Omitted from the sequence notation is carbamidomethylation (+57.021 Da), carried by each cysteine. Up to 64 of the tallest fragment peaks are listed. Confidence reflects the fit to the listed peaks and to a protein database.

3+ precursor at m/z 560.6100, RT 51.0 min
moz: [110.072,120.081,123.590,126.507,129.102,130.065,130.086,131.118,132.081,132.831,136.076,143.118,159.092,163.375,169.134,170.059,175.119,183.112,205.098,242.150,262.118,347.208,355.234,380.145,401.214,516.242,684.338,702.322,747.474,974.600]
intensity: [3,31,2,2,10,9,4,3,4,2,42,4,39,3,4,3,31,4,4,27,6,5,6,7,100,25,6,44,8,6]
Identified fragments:
m/z 175.119: y1 +R
m/z 401.214: y3 +PE
m/z 516.242: y4 +D
m/z 702.322: y5 +W
m/z 242.150: b2 +LQ
m/z 355.234: b3 +I
m/z 684.338: b6-H2O
m/z 380.145: internal SEY
m/z 136.076: Imm-Y
m/z 159.092: Imm-W
First choice: LQIMSEYLWDPER [near certain]
PTMs: none | Explained intensity: 74% | Bonds covered: 6 of 12 | Protein match: Protein ATP1B4 (ATP1B4, Q9UN42) | Protein's organism: Homo sapiens | Measured neutral mass: 1678.808 Da

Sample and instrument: The sample comes from Homo sapiens. The digestion used trypsin. For these spectra the fragmentation method was HCD.